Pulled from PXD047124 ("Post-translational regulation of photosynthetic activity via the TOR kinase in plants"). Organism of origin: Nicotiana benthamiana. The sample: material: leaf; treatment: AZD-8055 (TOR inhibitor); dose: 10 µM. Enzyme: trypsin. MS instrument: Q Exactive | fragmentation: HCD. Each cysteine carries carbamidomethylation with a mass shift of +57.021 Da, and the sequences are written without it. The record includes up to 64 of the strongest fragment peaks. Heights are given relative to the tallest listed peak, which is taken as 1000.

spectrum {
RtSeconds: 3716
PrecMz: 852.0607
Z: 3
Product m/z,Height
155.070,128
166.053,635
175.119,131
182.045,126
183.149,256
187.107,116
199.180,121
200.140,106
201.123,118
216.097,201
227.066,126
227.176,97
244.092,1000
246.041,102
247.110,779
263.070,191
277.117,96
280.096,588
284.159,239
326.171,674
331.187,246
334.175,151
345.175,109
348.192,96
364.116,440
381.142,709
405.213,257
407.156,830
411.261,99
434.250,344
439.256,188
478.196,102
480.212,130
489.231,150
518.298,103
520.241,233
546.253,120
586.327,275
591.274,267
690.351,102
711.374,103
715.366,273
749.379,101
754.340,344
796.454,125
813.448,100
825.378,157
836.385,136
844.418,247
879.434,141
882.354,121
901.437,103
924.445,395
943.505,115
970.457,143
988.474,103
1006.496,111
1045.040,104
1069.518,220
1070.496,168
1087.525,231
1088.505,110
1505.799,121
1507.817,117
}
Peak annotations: 166.05: y1 | 280.10: y2 | 381.14: y3 | 480.21: y4 | 882.35: y8 | 244.09: b2 | 407.16: b3 | 520.24: b4 | 591.27: b5 | 754.34: b6 | 924.45: b8 | 263.07: y2-NH3 | 364.12: y3-NH3 | 227.07: b2-NH3 | 836.39: b7-NH3 | 216.10: a2 | 187.11: int. SV | 201.12: int. VT | 277.12: int. FE | 326.17: int. PLD | 334.18: int. AYV | 345.18: int. GSVT | 348.19: int. YIA | 405.21: int. QYI | 439.26: int. PLDL | 489.23: int. YPLD | 586.33: int. PLDLF | 715.37: int. PLDLFE
Leading candidate: DQYIAYVAYPLDLFEEGSVTNM(+15.99)
Probability: 99%
Modified residues: oxidation on M22 | Error: -0.7 ppm | Bond coverage: 11 of 21 | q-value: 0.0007 | Precursor neutral mass: 2553.160 Da